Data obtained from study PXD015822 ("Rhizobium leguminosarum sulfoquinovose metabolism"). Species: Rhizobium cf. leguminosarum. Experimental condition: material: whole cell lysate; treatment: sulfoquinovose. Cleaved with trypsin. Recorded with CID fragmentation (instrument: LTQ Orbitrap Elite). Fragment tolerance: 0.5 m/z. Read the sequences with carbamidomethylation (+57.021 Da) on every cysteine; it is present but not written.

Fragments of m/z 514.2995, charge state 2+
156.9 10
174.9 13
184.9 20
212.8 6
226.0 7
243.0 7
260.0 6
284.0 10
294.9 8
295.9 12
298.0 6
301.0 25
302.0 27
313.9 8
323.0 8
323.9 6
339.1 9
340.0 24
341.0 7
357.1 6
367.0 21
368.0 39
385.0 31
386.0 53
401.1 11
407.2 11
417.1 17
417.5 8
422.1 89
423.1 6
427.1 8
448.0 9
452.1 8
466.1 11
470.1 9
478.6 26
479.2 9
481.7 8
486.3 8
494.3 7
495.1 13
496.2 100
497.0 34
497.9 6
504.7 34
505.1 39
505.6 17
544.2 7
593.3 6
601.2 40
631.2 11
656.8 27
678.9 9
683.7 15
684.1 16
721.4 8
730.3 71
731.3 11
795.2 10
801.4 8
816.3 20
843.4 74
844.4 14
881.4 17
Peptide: ALIEGHFLK 0.99
Mods: none
Elemental formula: C49H78N12O12
Bond coverage: 7 of 8
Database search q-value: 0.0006
Observed mass: 1026.584 Da
Peak identities:
156.9 10 unknown
174.9 13 unknown
184.9 20 b2
212.8 6 unknown
226.0 7 unknown
243.0 7 unknown
260.0 6 y2
284.0 10 unknown
294.9 8 unknown
295.9 12 unknown
298.0 6 b3
301.0 25 unknown
302.0 27 unknown
313.9 8 unknown
323.0 8 unknown
323.9 6 unknown
339.1 9 unknown
340.0 24 unknown
341.0 7 unknown
357.1 6 unknown
367.0 21 unknown
368.0 39 unknown
385.0 31 unknown
386.0 53 unknown
401.1 11 unknown
407.2 11 y3
417.1 17 unknown
417.5 8 unknown
422.1 89 y7^2
423.1 6 unknown
427.1 8 b4
448.0 9 unknown
452.1 8 unknown
466.1 11 b5-H2O
470.1 9 unknown
478.6 26 unknown
479.2 9 unknown
481.7 8 unknown
486.3 8 unknown
494.3 7 unknown
495.1 13 unknown
496.2 100 unknown
497.0 34 unknown
497.9 6 unknown
504.7 34 unknown
505.1 39 p-H2O^2
505.6 17 unknown
544.2 7 y4
593.3 6 a6
601.2 40 y5
631.2 11 unknown
656.8 27 unknown
678.9 9 unknown
683.7 15 unknown
684.1 16 unknown
721.4 8 unknown
730.3 71 y6
731.3 11 y6 M+1
795.2 10 unknown
801.4 8 unknown
816.3 20 unknown
843.4 74 y7
844.4 14 y7 M+1
881.4 17 b8